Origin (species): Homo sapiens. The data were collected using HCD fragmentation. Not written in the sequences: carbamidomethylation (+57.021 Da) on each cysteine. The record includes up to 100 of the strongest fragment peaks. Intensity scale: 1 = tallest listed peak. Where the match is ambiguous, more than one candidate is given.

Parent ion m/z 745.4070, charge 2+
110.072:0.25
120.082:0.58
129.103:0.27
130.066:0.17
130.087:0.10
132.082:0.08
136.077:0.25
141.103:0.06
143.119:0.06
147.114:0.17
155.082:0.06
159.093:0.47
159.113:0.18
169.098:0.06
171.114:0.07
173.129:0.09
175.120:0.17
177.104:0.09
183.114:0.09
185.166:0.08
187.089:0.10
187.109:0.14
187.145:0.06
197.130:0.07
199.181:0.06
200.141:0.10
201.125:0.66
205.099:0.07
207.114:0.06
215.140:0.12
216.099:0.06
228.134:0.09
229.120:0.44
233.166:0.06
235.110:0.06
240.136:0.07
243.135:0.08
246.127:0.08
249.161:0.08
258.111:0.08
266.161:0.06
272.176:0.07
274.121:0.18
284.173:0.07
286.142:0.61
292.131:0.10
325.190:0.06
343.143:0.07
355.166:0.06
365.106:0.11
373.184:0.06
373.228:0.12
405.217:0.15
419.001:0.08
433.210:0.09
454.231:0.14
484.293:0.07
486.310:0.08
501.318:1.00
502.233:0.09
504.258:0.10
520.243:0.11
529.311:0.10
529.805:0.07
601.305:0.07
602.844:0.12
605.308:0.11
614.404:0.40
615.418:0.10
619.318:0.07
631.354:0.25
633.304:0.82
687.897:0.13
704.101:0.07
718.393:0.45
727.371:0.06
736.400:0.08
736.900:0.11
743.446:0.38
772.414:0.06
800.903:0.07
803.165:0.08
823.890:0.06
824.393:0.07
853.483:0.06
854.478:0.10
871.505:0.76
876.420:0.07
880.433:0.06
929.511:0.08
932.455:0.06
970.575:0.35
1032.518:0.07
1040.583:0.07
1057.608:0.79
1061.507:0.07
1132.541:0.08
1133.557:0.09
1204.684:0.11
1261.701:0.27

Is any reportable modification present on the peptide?
None to report.

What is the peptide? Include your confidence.
DLGFSVQELPTRK (99%)

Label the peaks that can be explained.
120.082 is immonium F | 129.103 is y1-H2O | 130.087 is y1-NH3 | 143.119 is internal LG-CO | 147.114 is y1 | 159.113 is internal SV-CO | 169.098 is internal SV-H2O | 171.114 is internal LG | 177.104 is internal GF-CO | 187.109 is internal SV | 200.141 is internal VQ-CO | 201.125 is a2 | 205.099 is internal GF | 207.114 is internal FS-CO | 215.140 is internal EL-CO | 228.134 is internal VQ | 229.120 is b2 | 235.110 is internal FS | 243.135 is internal EL | 258.111 is internal QE | 274.121 is internal GFS-H2O | 286.142 is b3 | 292.131 is internal GFS | 405.217 is a4 | 433.210 is b4 | 484.293 is y4-NH3 | 501.318 is y4 | 502.233 is b5-H2O | 520.243 is b5 | 529.311 is y9^2+ | 601.305 is b6-H2O | 602.844 is y10^2+ | 614.404 is y5 | 619.318 is b6 | 631.354 is y11^2+ | 687.897 is y12^2+ | 736.400 is prec-H2O^2+ | 736.900 is prec-NH3^2+ | 743.446 is y6 | 854.478 is y7-NH3 | 871.505 is y7 | 876.420 is b8 | 970.575 is y8 | 1040.583 is y9-NH3 | 1057.608 is y9 | 1204.684 is y10 | 1261.701 is y11

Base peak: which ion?
The peak at m/z 501.318 belongs to y4, i.e. the last 4 residues (PTRK), charge 1+.

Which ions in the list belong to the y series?
y1, y4, y5, y6, y7, y8, y9, y10, y11 and y12.

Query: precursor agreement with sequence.
Error in ppm: +3.9 (calculated m/z 745.4041).